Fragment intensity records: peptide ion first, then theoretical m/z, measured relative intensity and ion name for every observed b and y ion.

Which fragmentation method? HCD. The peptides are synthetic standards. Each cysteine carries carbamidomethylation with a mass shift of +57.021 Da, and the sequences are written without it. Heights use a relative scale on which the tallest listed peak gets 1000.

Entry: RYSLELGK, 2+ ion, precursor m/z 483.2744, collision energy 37
pic 649.33 / 1000 [b5]
pic 204.13 / 449 [y2]
pic 520.29 / 251 [b4]
pic 147.11 / 229 [y1]
pic 317.22 / 128 [y3]
pic 819.44 / 122 [b7]
pic 762.41 / 104 [b6]
pic 407.20 / 76 [b3]
pic 320.17 / 22 [b2]
pic 446.26 / 11 [y4]
pic 646.38 / 10 [y6]
pic 809.44 / 9 [y7]
pic 325.17 / 6 [b5^2]
pic 559.34 / 4 [y5]
pic 410.22 / 1 [b7^2]
pic 260.65 / 1 [b4^2]

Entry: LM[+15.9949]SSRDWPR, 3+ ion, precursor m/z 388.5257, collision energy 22
pic 452.23 / 1000 [y7^2]
pic 525.74 / 859 [y8^2]
pic 458.25 / 89 [y3]
pic 261.13 / 49 [b2]
pic 408.71 / 35 [y6^2]
pic 272.17 / 29 [y2]
pic 175.12 / 10 [y1]
pic 353.66 / 10 [b6^2]
pic 573.28 / 8 [y4]
pic 296.15 / 7 [b5^2]
pic 365.19 / 6 [y5^2]
pic 348.16 / 5 [b3]
pic 446.70 / 3 [b7^2]
pic 136.59 / 2 [y2^2]
pic 287.14 / 1 [y4^2]
pic 706.32 / 1 [b6]

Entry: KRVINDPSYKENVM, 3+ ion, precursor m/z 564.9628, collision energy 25
pic 363.72 / 1000 [b6^2]
pic 772.41 / 999 [b13^2]
pic 150.06 / 623 [y1]
pic 484.23 / 563 [y8^2]
pic 726.43 / 544 [b6]
pic 722.88 / 388 [b12^2]
pic 967.46 / 262 [y8]
pic 783.37 / 113 [y6]
pic 455.76 / 103 [b8^2]
pic 870.40 / 102 [y7]
pic 249.13 / 84 [y2]
pic 537.29 / 82 [b9^2]
pic 665.86 / 76 [b11^2]
pic 611.40 / 72 [b5]
pic 412.24 / 57 [b7^2]
pic 620.31 / 44 [y5]
pic 497.36 / 42 [b4]
pic 601.34 / 35 [b10^2]
pic 541.74 / 24 [y9^2]
pic 306.20 / 21 [b5^2]
pic 1073.57 / 20 [b9]
pic 910.51 / 17 [b8]
pic 392.19 / 10 [y6^2]
pic 285.20 / 9 [b2]

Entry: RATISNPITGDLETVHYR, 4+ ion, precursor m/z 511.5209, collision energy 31
pic 643.35 / 1000 [b6]
pic 595.79 / 336 [y10^2]
pic 675.36 / 310 [y5]
pic 804.40 / 226 [y6]
pic 475.24 / 218 [y3]
pic 338.18 / 146 [y2]
pic 574.31 / 121 [y4]
pic 545.27 / 118 [y9^2]
pic 442.28 / 109 [b4]
pic 329.19 / 92 [b3]
pic 175.12 / 85 [y1]
pic 529.31 / 81 [b5]
pic 917.48 / 77 [y7]
pic 459.25 / 71 [y7^2]
pic 1089.53 / 63 [y9]
pic 516.76 / 58 [y8^2]
pic 700.86 / 46 [y12^2]
pic 1190.58 / 46 [y10]
pic 370.71 / 43 [b7^2]
pic 652.34 / 43 [y11^2]
pic 467.58 / 37 [y12^3]
pic 238.12 / 35 [y3^2]
pic 1032.51 / 33 [y8]
pic 287.66 / 11 [y4^2]

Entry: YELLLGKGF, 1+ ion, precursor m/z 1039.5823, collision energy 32
pic 406.20 / 1000 [b3]
pic 293.11 / 714 [b2]
pic 519.28 / 319 [b4]
pic 408.22 / 316 [y4]
pic 351.20 / 232 [y3]
pic 521.31 / 202 [y5]
pic 874.50 / 99 [b8]
pic 634.39 / 82 [y6]
pic 747.48 / 48 [y7]
pic 632.37 / 43 [b5]
pic 817.48 / 24 [b7]
pic 689.39 / 16 [b6]

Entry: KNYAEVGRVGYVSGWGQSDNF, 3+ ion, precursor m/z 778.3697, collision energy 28
pic 166.09 / 1000 [y1]
pic 833.92 / 789 [b15^2]
pic 926.46 / 655 [b17^2]
pic 862.43 / 579 [b16^2]
pic 740.88 / 561 [b14^2]
pic 668.85 / 514 [b12^2]
pic 1027.49 / 435 [b19^2]
pic 136.07 / 427 [imm(Y)]
pic 280.13 / 398 [y2]
pic 712.37 / 306 [b13^2]
pic 619.32 / 290 [b11^2]
pic 1084.51 / 271 [b20^2]
pic 705.36 / 246 [b6]
pic 918.48 / 135 [b8]
pic 482.19 / 94 [y4]
pic 243.15 / 90 [b2]
pic 509.28 / 86 [b9^2]

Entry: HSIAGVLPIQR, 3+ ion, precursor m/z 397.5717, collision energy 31
pic 513.31 / 1000 [y4]
pic 565.31 / 335 [b6]
pic 466.24 / 245 [b5]
pic 257.16 / 242 [y4^2]
pic 416.26 / 175 [y3]
pic 225.10 / 115 [b2]
pic 303.18 / 111 [y2]
pic 175.12 / 102 [y1]
pic 626.40 / 53 [y5]
pic 338.18 / 40 [b3]
pic 409.22 / 31 [b4]
pic 678.39 / 13 [b7]
pic 313.70 / 8 [y5^2]

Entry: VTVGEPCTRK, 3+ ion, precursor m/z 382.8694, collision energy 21
pic 473.74 / 1000 [y8^2]
pic 524.27 / 688 [y9^2]
pic 424.21 / 269 [y7^2]
pic 201.12 / 209 [b2]
pic 331.18 / 163 [y5^2]
pic 661.35 / 162 [y5]
pic 847.41 / 74 [y7]
pic 395.70 / 16 [y6^2]
pic 564.29 / 10 [y4]
pic 404.26 / 8 [y3]
pic 790.39 / 7 [y6]
pic 147.11 / 5 [y1]
pic 486.26 / 3 [b5]
pic 303.21 / 3 [y2]
pic 357.21 / 2 [b4]
pic 500.75 / 1 [b9^2]